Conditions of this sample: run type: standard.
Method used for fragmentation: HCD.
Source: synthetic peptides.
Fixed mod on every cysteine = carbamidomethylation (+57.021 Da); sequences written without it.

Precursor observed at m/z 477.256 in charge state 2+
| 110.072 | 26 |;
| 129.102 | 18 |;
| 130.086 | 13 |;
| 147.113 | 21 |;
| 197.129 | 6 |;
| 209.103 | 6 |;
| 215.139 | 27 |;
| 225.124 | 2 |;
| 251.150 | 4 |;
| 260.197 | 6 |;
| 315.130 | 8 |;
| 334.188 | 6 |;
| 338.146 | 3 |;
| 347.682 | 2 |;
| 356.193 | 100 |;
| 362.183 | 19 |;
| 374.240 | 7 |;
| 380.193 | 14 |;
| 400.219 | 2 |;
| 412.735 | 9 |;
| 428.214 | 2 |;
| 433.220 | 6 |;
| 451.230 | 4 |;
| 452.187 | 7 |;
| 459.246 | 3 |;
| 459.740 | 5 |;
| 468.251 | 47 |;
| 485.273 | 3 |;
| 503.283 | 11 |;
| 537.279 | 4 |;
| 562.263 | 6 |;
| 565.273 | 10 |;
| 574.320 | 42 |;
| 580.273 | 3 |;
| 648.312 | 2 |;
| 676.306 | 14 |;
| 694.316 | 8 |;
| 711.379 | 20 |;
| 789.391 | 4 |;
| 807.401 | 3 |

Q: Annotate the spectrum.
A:
y1: 147.11
y2: 260.20
y3: 374.24
y4: 503.28
y5: 574.32
y6: 711.38
y6^2: 356.19
y7^2: 412.74
b3: 380.19
b4: 451.23
b5: 580.27
b6: 694.32
b7: 807.40
y1-H2O: 129.10
y1-NH3: 130.09
y4-H2O: 485.27
y6-NH3^2: 347.68
b2-H2O: 225.12
b3-H2O: 362.18
b4-H2O: 433.22
b5-H2O: 562.26
b6-H2O: 676.31
b7-H2O: 789.39
a2: 215.14
p-H2O^2: 468.25
int. HA: 209.10
int. LH: 251.15
int. AEN: 315.13
int. HAE: 338.15
int. AENL: 428.21
int. HAEN: 452.19
imm. H: 110.07

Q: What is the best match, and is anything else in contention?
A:
- ELHAENLK: secure, 99%

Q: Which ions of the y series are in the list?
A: y1, y2, y3, y4, y5, y6 and y7.

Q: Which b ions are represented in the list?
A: b3, b4, b5, b6 and b7.

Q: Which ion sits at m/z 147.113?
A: The peak at m/z 147.113 belongs to y1, i.e. the last residue (K), charge 1+.